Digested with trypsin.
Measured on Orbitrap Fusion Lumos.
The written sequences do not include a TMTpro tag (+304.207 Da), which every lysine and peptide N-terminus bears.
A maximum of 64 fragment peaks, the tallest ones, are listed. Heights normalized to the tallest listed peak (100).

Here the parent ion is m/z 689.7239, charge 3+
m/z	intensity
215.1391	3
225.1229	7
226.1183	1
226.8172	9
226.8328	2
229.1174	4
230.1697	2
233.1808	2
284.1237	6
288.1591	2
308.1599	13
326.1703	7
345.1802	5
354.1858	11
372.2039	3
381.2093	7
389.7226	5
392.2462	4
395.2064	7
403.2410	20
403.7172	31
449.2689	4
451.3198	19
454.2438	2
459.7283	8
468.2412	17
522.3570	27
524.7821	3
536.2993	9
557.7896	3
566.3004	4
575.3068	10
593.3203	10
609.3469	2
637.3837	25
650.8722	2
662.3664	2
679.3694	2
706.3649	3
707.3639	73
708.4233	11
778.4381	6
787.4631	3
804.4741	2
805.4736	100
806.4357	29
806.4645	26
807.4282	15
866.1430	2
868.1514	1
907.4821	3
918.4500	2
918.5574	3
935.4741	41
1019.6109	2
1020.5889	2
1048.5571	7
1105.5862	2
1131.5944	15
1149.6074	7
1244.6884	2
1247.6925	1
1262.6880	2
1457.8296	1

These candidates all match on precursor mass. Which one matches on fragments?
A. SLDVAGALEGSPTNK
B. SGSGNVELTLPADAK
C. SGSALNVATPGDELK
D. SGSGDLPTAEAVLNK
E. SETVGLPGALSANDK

Choose B, SGSGNVELTLPADAK. For the b and y ions, the match counts are 2 for A, 18 for B, 4 for C, 5 for D and 3 for E.

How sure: 0.99
Explained peaks: 451.3198 -> y1; 522.3570 -> y2; 637.3837 -> y3; 708.4233 -> y4; 805.4736 -> y5; 403.2410 -> y5++; 918.5574 -> y6; 1019.6109 -> y7; 392.2462 -> b1; 449.2689 -> b2; 536.2993 -> b3; 593.3203 -> b4; 707.3639 -> b5; 806.4357 -> b6; 935.4741 -> b7; 1048.5571 -> b8; 1149.6074 -> b9; 1262.6880 -> b10; 787.4631 -> y5-H2O; 1457.8296 -> y11-NH3; 575.3068 -> b4-H2O; 918.4500 -> b7-NH3; 1131.5944 -> b9-H2O; 1244.6884 -> b10-H2O; 679.3694 -> a5; 778.4381 -> a6; 907.4821 -> a7; 215.1391 -> internal-LT; 229.1174 -> internal-VE; 284.1237 -> internal-PAD